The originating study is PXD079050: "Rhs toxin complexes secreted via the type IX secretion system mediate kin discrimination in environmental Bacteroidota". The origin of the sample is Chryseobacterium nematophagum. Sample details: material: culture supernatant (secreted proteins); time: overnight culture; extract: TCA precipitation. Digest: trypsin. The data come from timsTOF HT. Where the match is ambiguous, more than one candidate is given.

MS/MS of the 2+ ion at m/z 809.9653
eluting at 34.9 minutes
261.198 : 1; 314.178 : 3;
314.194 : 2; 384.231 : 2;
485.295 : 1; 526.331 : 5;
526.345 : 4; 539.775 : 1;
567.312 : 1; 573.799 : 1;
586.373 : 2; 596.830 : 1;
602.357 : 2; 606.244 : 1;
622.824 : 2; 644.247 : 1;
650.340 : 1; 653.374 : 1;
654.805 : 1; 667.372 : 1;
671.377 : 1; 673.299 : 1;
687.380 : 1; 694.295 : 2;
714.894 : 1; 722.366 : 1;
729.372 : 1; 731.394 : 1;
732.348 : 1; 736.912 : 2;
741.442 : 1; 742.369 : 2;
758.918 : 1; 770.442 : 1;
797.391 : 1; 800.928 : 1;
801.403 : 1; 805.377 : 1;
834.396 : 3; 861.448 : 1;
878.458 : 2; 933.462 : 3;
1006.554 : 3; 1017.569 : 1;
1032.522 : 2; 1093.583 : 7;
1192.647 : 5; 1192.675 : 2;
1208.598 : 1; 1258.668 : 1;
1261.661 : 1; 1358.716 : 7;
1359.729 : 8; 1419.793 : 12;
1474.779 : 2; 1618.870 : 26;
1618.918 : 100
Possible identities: {"AKNIVSKFEENVLK": "99%"}
Calculated mass: 1617.9090 Da; Error: +4.3 ppm; Share of listed intensity explained: 63%; Bonds covered: 10 of 13; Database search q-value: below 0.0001
Explained peaks:
y5 602.357
y6 731.394
y7 878.458
y8 1006.554
y9 1093.583
y10 1192.647
y10^2+ 596.830
y11^2+ 653.374
y12 1419.793
b3 314.178
b5 526.331
b9 1017.569
b12 1359.729
b13^2+ 736.912
y7-NH3 861.448
precursor 1618.918